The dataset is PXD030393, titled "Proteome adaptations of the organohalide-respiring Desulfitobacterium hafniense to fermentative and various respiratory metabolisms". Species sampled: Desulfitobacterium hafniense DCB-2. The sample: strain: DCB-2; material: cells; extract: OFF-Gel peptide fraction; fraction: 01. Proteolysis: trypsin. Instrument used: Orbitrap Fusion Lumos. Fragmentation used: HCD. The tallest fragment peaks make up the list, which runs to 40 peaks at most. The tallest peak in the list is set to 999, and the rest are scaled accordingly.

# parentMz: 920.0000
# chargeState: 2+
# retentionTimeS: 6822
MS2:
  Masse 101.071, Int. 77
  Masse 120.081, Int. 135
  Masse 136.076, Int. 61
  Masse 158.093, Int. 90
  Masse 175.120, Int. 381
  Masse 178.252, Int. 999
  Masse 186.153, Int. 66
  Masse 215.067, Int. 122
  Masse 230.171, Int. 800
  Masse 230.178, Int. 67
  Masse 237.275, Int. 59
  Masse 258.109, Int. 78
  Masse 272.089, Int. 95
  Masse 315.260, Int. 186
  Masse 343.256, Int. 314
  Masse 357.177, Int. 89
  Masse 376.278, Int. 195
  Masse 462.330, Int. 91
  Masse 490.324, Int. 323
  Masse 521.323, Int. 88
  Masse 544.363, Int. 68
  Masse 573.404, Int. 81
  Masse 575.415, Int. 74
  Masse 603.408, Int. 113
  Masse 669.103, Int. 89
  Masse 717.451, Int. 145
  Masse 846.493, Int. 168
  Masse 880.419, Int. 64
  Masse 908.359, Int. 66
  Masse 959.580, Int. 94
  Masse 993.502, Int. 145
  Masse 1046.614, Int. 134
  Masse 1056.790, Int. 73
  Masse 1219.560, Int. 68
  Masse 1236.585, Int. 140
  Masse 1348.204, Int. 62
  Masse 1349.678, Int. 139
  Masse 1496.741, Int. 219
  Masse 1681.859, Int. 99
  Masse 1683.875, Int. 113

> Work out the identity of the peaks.
y1 175.120 | y7 880.419 | y8 993.502 | y10 1236.585 | y11 1349.678 | y12 1496.741 | b1 343.256 | b2 490.324 | b3 603.408 | b4 717.451 | b5 846.493 | b6 959.580 | b7 1046.614 | y1-NH3 158.093 | y10-NH3 1219.560 | a1 315.260 | a2 462.330 | a3 575.415 | internal QE 258.109 | internal LNE 357.177 | Imm-Q 101.071 | Imm-F 120.081 | whole tag 230.171

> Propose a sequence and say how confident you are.
  (tmt)-LFLNELSFQEVDR - confident

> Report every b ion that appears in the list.
b1, b2, b3, b4, b5, b6 and b7.

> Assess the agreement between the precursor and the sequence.
Computed m/z 919.9961, giving +4.2 ppm error.

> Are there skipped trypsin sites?
None were missed.